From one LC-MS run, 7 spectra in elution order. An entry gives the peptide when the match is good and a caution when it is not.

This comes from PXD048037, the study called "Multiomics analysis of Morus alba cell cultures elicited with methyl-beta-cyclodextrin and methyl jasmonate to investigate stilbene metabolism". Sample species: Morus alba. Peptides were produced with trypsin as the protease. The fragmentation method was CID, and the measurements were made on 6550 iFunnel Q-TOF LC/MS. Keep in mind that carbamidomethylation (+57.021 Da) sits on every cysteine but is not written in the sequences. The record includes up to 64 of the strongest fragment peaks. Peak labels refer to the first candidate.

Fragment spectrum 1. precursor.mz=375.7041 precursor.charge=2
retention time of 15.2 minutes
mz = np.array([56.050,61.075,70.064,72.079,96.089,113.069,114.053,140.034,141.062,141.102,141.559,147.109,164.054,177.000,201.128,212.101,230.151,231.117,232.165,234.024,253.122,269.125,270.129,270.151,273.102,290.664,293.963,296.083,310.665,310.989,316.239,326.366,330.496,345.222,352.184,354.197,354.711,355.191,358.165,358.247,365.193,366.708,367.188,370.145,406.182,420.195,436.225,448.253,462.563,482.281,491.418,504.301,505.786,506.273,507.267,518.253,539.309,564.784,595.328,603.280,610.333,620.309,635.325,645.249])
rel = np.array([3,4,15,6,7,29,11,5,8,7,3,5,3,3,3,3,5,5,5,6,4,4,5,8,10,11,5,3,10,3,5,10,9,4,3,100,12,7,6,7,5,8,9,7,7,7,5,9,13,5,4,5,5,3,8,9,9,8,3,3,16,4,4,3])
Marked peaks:
m/z 345.222: y3
m/z 482.281: y4
m/z 539.309: y5
m/z 270.151: y5²⁺
m/z 610.333: y6
m/z 212.101: b2
m/z 269.125: b3
m/z 406.182: b4
m/z 113.069: a1
m/z 367.188: parent-NH3²⁺
m/z 365.193: GHGL internal
m/z 70.064: Imm-P
ID: [Carbamyl]-PAGHGLR [long shot]

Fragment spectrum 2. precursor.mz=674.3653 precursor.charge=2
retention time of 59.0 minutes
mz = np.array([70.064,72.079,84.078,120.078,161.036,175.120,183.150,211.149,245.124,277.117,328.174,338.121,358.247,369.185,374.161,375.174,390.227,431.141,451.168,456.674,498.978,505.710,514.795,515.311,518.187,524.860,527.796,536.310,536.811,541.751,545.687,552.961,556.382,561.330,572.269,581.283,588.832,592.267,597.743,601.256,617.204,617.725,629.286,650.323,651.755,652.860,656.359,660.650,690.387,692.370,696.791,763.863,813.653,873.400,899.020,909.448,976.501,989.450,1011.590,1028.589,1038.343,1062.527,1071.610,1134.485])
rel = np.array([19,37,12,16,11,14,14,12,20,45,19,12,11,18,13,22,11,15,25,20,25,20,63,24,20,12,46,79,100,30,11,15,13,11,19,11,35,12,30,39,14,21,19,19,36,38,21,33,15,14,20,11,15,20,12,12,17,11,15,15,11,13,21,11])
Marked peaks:
m/z 175.120: y1
m/z 561.330: y5
m/z 690.387: y6
m/z 1071.610: y9
m/z 536.310: y9²⁺
m/z 277.117: b2
m/z 245.124: y2-NH3
m/z 527.796: y9-NH3²⁺
m/z 70.064: Imm-P
m/z 72.079: Imm-V
m/z 536.811: y9²⁺ iso1
ID: FEPIK[Carbamyl]ESIVSR [long shot]

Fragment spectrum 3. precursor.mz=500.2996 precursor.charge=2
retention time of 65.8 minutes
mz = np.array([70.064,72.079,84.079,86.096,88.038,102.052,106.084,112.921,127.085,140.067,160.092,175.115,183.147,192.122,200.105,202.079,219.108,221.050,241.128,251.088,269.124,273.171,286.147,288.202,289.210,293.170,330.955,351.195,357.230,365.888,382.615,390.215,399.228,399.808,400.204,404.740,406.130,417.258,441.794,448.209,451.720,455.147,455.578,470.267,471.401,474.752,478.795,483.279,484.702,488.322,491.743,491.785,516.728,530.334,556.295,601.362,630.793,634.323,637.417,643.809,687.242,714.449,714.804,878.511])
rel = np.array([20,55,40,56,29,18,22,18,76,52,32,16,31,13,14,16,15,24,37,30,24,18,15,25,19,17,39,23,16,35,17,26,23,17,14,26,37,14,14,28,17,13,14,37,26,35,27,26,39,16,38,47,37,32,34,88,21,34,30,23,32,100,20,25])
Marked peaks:
m/z 175.115: y1
m/z 288.202: y2
m/z 530.334: y4
m/z 601.362: y5
m/z 714.449: y6
m/z 286.147: b2
m/z 399.228: b3
m/z 470.267: b4
m/z 269.124: b2-NH3
m/z 491.785: parent-NH3²⁺
m/z 86.096: Imm-L/I
ID: NK[Carbamyl]LAELLR [likely] or [Carbamyl]-NKLAELLR [long shot]
Positional isomers that this scan does not fully resolve.

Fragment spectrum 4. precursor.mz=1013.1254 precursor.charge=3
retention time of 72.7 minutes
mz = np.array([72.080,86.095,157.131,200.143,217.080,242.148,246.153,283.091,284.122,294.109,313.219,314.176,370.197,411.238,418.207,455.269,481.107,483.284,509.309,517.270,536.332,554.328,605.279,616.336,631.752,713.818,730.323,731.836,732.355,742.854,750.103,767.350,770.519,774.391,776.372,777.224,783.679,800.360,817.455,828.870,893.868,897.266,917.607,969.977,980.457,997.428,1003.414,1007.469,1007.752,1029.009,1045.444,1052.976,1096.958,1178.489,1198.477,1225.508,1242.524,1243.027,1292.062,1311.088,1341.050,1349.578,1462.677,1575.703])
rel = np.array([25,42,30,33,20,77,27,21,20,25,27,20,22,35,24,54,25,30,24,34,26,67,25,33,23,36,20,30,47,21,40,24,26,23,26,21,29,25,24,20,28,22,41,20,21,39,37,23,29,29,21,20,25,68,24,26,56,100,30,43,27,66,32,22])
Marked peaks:
m/z 418.207: y4
m/z 517.270: y5
m/z 616.336: y6
m/z 776.372: y7
m/z 1462.677: y14
m/z 731.836: y14²⁺
m/z 767.350: y15²⁺
m/z 1096.958: y20²⁺
m/z 1178.489: y21²⁺
m/z 1242.524: y22²⁺
m/z 1292.062: y23²⁺
m/z 242.148: b3
m/z 455.269: b5
m/z 554.328: b6
m/z 1575.703: b14
m/z 157.131: a2
m/z 1007.469: parent-NH3³⁺
m/z 72.080: Imm-V
m/z 86.095: Imm-L/I
m/z 1243.027: y22²⁺ iso1
ID: LAGVNVQYYEDETAPTGTCAVCVVGGER, carrying a sodium ion in place of a proton (+21.982 Da) at an undetermined site [toss-up]

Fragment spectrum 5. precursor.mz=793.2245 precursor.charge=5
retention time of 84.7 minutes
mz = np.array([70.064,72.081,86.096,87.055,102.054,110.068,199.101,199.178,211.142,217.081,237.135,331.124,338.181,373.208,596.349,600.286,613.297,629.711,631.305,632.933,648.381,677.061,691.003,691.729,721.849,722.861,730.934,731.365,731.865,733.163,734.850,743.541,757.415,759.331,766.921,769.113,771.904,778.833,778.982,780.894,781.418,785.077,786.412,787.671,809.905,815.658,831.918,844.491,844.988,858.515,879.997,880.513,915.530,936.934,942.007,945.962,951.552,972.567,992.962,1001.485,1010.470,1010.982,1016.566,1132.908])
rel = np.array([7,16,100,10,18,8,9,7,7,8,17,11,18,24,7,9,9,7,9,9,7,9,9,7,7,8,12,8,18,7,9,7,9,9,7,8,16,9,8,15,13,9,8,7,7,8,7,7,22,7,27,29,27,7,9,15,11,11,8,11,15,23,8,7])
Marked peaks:
m/z 373.208: y3
m/z 844.491: y14²⁺
m/z 879.997: y15²⁺
m/z 915.530: y16²⁺
m/z 648.381: y17³⁺
m/z 237.135: b2
m/z 338.181: b3
m/z 731.365: b13²⁺
m/z 780.894: b14²⁺
m/z 945.962: b17²⁺
m/z 1010.470: b18²⁺
m/z 722.861: b13-NH3²⁺
m/z 771.904: b14-H2O²⁺
m/z 1001.485: b18-H2O²⁺
m/z 211.142: IP internal
m/z 331.124: TND internal
m/z 70.064: Imm-P
m/z 72.081: Imm-V
m/z 86.096: Imm-L/I
m/z 87.055: Imm-N
m/z 102.054: Imm-E
ID: VHTVLISTQHDETVTNDEIAADLK[Carbamyl]EHVIKPVIPEK [long shot] or VHTVLISTQHDETVTNDEIAADLKEHVIK[Carbamyl]PVIPEK [long shot] or VHTVLISTQHDETVTNDEIAADLKEHVIKPVIPEK[Carbamyl] [long shot]
Positional isomers that this scan does not fully resolve.

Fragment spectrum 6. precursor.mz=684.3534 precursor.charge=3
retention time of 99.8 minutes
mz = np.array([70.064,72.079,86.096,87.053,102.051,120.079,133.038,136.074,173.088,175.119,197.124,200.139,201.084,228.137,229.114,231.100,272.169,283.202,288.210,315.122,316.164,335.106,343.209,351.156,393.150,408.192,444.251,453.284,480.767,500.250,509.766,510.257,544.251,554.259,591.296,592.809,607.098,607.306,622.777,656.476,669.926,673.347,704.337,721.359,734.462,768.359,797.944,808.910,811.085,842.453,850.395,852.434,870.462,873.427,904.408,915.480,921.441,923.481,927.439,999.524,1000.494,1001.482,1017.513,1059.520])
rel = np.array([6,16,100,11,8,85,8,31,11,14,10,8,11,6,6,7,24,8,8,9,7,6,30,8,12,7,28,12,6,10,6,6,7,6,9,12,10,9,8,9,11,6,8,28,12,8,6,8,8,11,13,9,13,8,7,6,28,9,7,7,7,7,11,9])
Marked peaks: -
ID: unidentified

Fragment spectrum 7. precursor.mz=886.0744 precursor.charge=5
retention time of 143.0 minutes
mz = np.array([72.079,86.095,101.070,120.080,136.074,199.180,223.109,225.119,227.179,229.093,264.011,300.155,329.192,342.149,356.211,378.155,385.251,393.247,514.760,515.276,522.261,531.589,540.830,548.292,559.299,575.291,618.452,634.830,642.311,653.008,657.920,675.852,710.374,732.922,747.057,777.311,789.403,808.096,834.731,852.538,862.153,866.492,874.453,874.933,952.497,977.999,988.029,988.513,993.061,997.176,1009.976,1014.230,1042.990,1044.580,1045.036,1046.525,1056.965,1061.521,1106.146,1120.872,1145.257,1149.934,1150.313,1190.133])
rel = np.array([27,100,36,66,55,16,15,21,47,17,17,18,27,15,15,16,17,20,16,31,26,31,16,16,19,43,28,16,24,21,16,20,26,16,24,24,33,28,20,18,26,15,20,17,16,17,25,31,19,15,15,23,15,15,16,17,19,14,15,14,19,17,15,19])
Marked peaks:
m/z 329.192: y3
m/z 710.374: y6
m/z 575.291: y11²⁺
m/z 789.403: y15²⁺
m/z 874.453: y17²⁺
m/z 952.497: y19²⁺
m/z 988.029: y20²⁺
m/z 1044.580: y21²⁺
m/z 1190.133: y23²⁺
m/z 227.179: b2
m/z 356.211: b3
m/z 866.492: b7
m/z 732.922: b12²⁺
m/z 225.119: y4-NH3²⁺
m/z 199.180: a2
m/z 300.155: AVE internal
m/z 72.079: Imm-V
m/z 86.095: Imm-L/I
m/z 101.070: Imm-Q
m/z 120.080: Imm-F
m/z 136.074: Imm-Y
ID: LLEPIK[Carbamyl]EQFPIISYADFYQLAGVVAVEVTGGPEVPFHPGR [toss-up]